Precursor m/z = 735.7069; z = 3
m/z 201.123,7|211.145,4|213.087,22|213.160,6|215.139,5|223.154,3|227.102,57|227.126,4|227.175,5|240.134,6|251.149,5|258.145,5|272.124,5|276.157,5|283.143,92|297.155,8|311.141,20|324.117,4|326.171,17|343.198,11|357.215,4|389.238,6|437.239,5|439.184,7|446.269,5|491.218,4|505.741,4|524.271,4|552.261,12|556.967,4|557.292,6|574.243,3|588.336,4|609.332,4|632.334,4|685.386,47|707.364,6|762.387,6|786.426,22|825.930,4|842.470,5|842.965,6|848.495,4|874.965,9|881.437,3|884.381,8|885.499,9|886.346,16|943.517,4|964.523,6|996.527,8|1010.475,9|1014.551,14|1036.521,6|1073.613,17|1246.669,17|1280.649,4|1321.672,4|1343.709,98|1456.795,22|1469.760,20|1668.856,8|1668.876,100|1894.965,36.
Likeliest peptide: YFPEPDLPPIEVTPAQLEK and a sodium ion in place of a proton (+21.982 Da), position not fixed by the fragments
Certainty: 0.90
Runners-up: nothing close
Source protein: Aspartyl/glutamyl-tRNA(Asn/Gln) amidotransferase subunit B (gatB, B1XKN8)
Position in protein: 290-308
Explained peaks:
m/z 276.16: y2
m/z 389.24: y3
m/z 588.34: y5
m/z 685.39: y6
m/z 343.20: y6^2+
m/z 786.43: y7
m/z 885.50: y8
m/z 1036.52: y9
m/z 1246.67: y11
m/z 1343.71: y12
m/z 1456.80: y13
m/z 1668.88: y15
m/z 1894.97: y17
m/z 311.14: b2
m/z 258.15: y2-H2O
m/z 825.93: y15-H2O^2+
m/z 283.14: a2
m/z 201.12: int VT
m/z 211.15: int LP
m/z 213.09: int PD
m/z 227.10: int PE
m/z 297.16: int PAQ
m/z 326.17: int PDL
m/z 439.18: int PEPD
m/z 552.26: int PEPDL

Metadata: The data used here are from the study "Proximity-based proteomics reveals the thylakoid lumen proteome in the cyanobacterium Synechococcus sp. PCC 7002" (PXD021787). The study's record names Synechococcus sp. and Picosynechococcus sp. PCC 7002. APEX2 proximity labelling was used to map the thylakoid lumen proteome of the cyanobacterium Synechococcus sp. PCC 7002. Biotinylated proteins from cells expressing lumen-targeted PsbU-APEX2 were compared with those from cells expressing cytoplasmic GFP-APEX2 (two independent samples each) by label-free proteomics. The sample: strain: PCC 7002; material: cells; medium: A+ medium, 37 °C, continuous light; treatment: biotin-phenol 2.5 mM 30 min then H2O2 10 mM 1 min (APEX2 labelling); extract: streptavidin enrichment of biotinylated proteins, on-bead trypsin digest. Cleavage enzyme: trypsin. Data acquired on Q Exactive HF-X. The peak lists were processed by MaxQuant, which moves fragments of known charge to their 1+ m/z.